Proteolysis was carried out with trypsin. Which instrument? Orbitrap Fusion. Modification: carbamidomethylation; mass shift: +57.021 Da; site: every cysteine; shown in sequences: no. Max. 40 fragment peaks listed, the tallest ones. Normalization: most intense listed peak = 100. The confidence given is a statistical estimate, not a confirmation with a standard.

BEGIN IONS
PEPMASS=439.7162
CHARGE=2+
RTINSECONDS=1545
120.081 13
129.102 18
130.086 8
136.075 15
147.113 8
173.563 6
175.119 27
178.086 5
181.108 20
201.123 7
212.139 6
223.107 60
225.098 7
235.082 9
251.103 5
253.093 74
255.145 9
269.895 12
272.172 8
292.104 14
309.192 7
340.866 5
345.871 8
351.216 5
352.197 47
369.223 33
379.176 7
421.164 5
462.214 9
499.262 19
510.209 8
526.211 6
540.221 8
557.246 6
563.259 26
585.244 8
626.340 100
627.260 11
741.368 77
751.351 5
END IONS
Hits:
1) HDWAPPR - 99%
Modifications: none
Calculated monoisotopic mass: 877.4195 Da
Explained intensity: 56%
Backbone bonds with an ion: 5 of 6
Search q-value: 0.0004
Neutral mass: 877.418 Da
Order not fixed by the main ion series: W3-A4
Labelled peaks: 175.119 (y1); 225.098 (a2); 235.082 (b2-H2O); 253.093 (b2); 255.145 (y2-NH3); 272.172 (y2); 351.216 (y3-H2O); 352.197 (y3-NH3); 369.223 (y3); 421.164 (b3-H2O); 510.209 (b4); 626.340 (y5); 741.368 (y6)